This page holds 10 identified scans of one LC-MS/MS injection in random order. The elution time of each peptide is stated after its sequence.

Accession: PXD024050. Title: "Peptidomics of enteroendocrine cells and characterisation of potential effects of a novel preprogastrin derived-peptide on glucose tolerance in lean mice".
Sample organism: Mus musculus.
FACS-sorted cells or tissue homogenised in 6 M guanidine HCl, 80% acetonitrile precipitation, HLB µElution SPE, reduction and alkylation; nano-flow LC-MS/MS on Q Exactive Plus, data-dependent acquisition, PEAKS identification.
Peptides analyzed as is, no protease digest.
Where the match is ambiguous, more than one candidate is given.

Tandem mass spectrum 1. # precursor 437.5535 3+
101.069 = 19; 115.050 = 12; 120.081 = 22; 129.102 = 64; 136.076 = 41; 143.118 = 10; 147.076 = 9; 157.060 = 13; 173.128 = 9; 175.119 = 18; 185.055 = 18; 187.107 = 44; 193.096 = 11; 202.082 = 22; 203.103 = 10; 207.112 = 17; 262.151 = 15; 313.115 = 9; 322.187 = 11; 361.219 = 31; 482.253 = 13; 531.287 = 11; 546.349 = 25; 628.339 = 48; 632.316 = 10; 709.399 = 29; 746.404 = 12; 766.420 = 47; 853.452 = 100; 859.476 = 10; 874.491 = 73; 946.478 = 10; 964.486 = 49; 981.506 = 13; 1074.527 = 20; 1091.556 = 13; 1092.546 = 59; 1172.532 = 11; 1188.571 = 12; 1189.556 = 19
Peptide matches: {"SNQQSGYGKVSR": 0.99}
Interpreted peaks: Imm-Y = 136.076 | y1 = 175.119 | b2-NH3 = 185.055 | VS internal = 187.107 | b2 = 202.082 | y2 = 262.151 | b3-NH3 = 313.115 | y3 = 361.219 | y9-H2O++ = 482.253 | y6 = 709.399 | y7 = 766.420 | y8 = 853.452 | y9-NH3 = 964.486 | y9 = 981.506 | y10-H2O = 1091.556 | y10-NH3 = 1092.546
RT (min): 51.9

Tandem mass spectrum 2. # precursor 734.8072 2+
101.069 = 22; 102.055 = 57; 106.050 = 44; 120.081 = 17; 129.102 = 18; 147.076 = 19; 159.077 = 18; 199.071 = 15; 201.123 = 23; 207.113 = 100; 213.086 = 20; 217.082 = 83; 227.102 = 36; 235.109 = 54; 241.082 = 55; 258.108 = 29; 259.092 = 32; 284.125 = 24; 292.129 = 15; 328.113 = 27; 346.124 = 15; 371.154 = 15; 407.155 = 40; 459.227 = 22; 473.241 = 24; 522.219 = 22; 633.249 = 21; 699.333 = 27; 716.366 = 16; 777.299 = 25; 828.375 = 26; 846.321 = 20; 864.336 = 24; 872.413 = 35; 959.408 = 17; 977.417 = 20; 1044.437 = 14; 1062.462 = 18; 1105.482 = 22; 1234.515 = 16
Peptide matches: {"SFGDPEGSSLQEES": 0.99}
Interpreted peaks: Imm-E = 102.055 | y1 = 106.050 | Imm-F = 120.081 | SL internal = 201.123 | a2 = 207.113 | DP internal = 213.086 | y2-H2O = 217.082 | PE internal = 227.102 | b2 = 235.109 | EE-H2O internal = 241.082 | QE internal = 258.108 | EE internal = 259.092 | PEG internal = 284.125 | b3 = 292.129 | y3-H2O = 346.124 | PEGS internal = 371.154 | b4 = 407.155 | b6 = 633.249 | b8 = 777.299 | b9-H2O = 846.321 | b9 = 864.336 | b10-H2O = 959.408 | b10 = 977.417 | y10-H2O = 1044.437 | y10 = 1062.462 | b11 = 1105.482 | b12 = 1234.515
RT (min): 51.1

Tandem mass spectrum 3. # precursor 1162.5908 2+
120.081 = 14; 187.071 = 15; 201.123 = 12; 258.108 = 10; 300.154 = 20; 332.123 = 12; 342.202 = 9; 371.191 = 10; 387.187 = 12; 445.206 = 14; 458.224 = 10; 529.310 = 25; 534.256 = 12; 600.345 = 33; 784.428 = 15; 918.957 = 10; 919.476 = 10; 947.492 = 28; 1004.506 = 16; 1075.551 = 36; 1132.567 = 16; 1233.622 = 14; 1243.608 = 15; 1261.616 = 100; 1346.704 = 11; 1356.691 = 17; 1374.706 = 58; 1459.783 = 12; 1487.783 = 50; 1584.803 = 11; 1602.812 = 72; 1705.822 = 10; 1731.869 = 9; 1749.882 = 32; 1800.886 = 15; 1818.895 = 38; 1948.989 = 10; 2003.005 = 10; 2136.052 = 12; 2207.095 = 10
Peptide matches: {"LGTTRAPSYGAGELLDFSLADAV": 0.99}
Interpreted peaks: Imm-F = 120.081 | GE internal = 187.071 | SL internal = 201.123 | AGE internal = 258.108 | GEL internal = 300.154 | LLD internal = 342.202 | AGEL internal = 371.191 | SLAD internal = 387.187 | b5 = 529.310 | b6 = 600.345 | b8 = 784.428 | b18++ = 918.957 | b9 = 947.492 | b10 = 1004.506 | b11 = 1075.551 | b12 = 1132.567 | a13 = 1233.622 | b13-H2O = 1243.608 | b13 = 1261.616 | a14 = 1346.704 | b14-H2O = 1356.691 | b14 = 1374.706 | a15 = 1459.783 | b15 = 1487.783 | b16-H2O = 1584.803 | b16 = 1602.812 | b17-H2O = 1731.869 | b17 = 1749.882 | b18-H2O = 1818.895 | b20-H2O = 2003.005 | b21 = 2136.052 | b22 = 2207.095
RT (min): 82.7

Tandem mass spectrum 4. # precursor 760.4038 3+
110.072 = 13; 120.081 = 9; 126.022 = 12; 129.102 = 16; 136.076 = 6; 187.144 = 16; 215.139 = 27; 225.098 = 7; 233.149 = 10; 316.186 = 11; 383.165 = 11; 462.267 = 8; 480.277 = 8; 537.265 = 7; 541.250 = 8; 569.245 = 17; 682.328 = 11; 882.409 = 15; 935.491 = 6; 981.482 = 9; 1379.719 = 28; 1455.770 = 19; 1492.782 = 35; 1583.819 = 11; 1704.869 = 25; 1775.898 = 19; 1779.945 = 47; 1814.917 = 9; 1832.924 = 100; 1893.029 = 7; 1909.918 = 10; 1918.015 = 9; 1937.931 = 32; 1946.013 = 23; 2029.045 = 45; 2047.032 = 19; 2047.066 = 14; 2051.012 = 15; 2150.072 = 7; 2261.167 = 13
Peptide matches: {"SGTHWLAEVIERIPDAGITLT": 0.99}
Interpreted peaks: Imm-H = 110.072 | y2-H2O = 215.139 | y2 = 233.149 | y3-H2O = 316.186 | b4 = 383.165 | a5 = 541.250 | b5 = 569.245 | b6 = 682.328 | b8 = 882.409 | b9 = 981.482 | b12 = 1379.719 | b13 = 1492.782 | b15 = 1704.869 | b16 = 1775.898 | b17-H2O = 1814.917 | b17 = 1832.924 | a18 = 1918.015 | b18 = 1946.013 | b19-H2O = 2029.045 | b19 = 2047.066
RT (min): 84.4

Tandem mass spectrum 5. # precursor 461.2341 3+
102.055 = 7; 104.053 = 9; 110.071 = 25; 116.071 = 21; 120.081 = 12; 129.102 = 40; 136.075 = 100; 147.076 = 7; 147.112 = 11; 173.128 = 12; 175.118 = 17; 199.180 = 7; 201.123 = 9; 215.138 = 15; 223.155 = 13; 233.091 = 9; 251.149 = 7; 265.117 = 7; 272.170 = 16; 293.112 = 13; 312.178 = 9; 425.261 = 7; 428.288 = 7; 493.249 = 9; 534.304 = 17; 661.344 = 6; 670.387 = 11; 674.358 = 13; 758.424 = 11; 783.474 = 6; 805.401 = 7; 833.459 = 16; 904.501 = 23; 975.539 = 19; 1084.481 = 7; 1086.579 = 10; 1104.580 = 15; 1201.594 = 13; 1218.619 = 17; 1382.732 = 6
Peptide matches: {"YNEAAGNKYVPR": 0.99}
Interpreted peaks: Imm-E = 102.055 | Imm-Y = 136.075 | y1 = 175.118 | y2 = 272.170 | y4 = 534.304 | y7 = 833.459 | y8 = 904.501 | y9 = 975.539 | y10-H2O = 1086.579 | y10 = 1104.580 | y11-NH3 = 1201.594 | y11 = 1218.619
RT (min): 57.2

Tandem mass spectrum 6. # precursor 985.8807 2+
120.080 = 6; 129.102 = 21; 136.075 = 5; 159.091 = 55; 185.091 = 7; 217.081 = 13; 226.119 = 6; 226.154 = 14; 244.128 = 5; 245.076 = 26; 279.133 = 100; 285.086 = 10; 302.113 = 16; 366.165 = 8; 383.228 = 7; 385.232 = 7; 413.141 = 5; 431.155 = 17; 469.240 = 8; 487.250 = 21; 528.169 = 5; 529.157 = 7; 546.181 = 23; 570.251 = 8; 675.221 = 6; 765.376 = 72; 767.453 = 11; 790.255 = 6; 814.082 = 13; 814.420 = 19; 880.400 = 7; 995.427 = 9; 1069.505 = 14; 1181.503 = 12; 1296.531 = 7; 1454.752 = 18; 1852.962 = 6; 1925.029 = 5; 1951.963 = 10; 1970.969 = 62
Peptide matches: {"DEWDEDWDDPKSSSPY": 0.99}
Interpreted peaks: Imm-Y = 136.075 | Imm-W = 159.091 | SP internal = 185.091 | a2 = 217.081 | PK internal = 226.154 | b2 = 245.076 | y2 = 279.133 | WD internal = 302.113 | y3 = 366.165 | b3-H2O = 413.141 | b3 = 431.155 | PKSSS internal = 487.250 | b4-H2O = 528.169 | b4 = 546.181 | b5 = 675.221 | y7 = 765.376 | b6 = 790.255 | y8 = 880.400 | y9 = 995.427 | y10 = 1181.503 | y11 = 1296.531
RT (min): 65.9

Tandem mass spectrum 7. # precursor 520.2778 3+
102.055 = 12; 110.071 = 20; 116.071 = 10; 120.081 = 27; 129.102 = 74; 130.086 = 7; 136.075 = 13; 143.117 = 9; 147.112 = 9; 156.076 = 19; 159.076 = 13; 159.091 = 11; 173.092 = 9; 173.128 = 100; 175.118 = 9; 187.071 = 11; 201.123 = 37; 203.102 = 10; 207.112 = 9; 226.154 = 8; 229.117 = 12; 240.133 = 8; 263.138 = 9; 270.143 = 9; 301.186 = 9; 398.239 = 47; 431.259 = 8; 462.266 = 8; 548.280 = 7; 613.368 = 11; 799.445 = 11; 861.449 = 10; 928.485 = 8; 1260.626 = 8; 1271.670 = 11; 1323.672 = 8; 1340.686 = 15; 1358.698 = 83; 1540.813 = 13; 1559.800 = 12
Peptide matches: {"SLSSKQEWSKPPGK": 0.99}
Interpreted peaks: Imm-E = 102.055 | y1-H2O = 129.102 | y1-NH3 = 130.086 | y1 = 147.112 | Imm-W = 159.091 | a2 = 173.128 | b2 = 201.123 | KP internal = 226.154 | b3-H2O = 270.143 | y3 = 301.186 | y4 = 398.239 | y6 = 613.368 | y7 = 799.445 | y8 = 928.485 | y11 = 1271.670 | y12-H2O = 1340.686 | y12 = 1358.698
RT (min): 60.7

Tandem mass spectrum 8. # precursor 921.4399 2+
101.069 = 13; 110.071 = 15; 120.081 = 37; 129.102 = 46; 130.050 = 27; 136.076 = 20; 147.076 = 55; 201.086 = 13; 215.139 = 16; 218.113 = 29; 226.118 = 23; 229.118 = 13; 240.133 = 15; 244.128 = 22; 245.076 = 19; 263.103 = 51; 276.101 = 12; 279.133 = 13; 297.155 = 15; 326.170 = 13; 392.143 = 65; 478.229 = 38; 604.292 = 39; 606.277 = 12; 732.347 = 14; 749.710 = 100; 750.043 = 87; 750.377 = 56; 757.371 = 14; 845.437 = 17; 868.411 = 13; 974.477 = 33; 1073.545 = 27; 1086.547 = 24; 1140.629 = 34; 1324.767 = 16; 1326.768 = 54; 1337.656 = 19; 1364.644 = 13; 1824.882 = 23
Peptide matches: {"FDEITYVELQKEEAQ": 0.99}
Interpreted peaks: Imm-F = 120.081 | y1-NH3 = 130.050 | Imm-Y = 136.076 | y1 = 147.076 | y2-NH3 = 201.086 | IT internal = 215.139 | y2 = 218.113 | VE internal = 229.118 | DE internal = 245.076 | b2 = 263.103 | b3 = 392.143 | y5 = 604.292 | b5 = 606.277 | y6 = 732.347 | y7 = 845.437 | b7 = 868.411 | y8 = 974.477 | y9 = 1073.545 | y11 = 1337.656
RT (min): 65.9

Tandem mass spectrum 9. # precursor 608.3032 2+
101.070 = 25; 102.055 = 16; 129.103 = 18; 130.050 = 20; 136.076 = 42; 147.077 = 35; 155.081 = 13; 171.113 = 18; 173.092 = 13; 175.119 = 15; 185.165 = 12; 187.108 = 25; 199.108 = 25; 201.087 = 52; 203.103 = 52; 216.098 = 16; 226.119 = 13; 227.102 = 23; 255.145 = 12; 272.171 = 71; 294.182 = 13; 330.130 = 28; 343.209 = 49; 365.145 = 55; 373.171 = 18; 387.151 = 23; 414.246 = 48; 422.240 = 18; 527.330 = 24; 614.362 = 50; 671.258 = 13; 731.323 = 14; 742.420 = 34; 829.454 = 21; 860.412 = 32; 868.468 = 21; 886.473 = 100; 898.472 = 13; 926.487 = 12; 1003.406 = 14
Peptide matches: {"(ac)-SAEGSQSLAAPR": 0.99}
Interpreted peaks: Imm-Q = 101.070 | a1 = 102.055 | b1 = 130.050 | a2 = 173.092 | y1 = 175.119 | b2 = 201.087 | SQ internal = 216.098 | y2-NH3 = 255.145 | y2 = 272.171 | b3 = 330.130 | y3 = 343.209 | b4 = 387.151 | y4 = 414.246 | y5 = 527.330 | y6 = 614.362 | b7-H2O = 671.258 | y7 = 742.420 | y8 = 829.454 | y9-H2O = 868.468 | y9 = 886.473
RT (min): 42.2

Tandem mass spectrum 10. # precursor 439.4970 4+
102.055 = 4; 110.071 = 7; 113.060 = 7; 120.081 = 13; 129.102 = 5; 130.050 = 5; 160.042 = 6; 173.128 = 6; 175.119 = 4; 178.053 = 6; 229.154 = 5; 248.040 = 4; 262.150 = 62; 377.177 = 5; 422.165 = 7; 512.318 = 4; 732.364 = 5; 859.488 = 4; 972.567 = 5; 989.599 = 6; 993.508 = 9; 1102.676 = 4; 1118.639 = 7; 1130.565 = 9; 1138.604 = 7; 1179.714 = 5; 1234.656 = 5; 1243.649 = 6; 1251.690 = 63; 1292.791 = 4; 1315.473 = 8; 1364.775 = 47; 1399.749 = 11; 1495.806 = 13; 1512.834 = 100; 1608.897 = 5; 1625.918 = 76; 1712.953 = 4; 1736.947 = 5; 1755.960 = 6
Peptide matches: {"(ac)-SILRIHAREIFDSR": 0.99}
Interpreted peaks: a1 = 102.055 | Imm-H = 110.071 | Imm-F = 120.081 | b1 = 130.050 | y1 = 175.119 | y2 = 262.150 | y3 = 377.177 | b4 = 512.318 | b8-NH3 = 972.567 | b8 = 989.599 | y8 = 993.508 | b9 = 1118.639 | y9 = 1130.565 | y10 = 1243.649 | y11 = 1399.749 | y12-NH3 = 1495.806 | y12 = 1512.834 | y13-NH3 = 1608.897 | y13 = 1625.918
RT (min): 75.8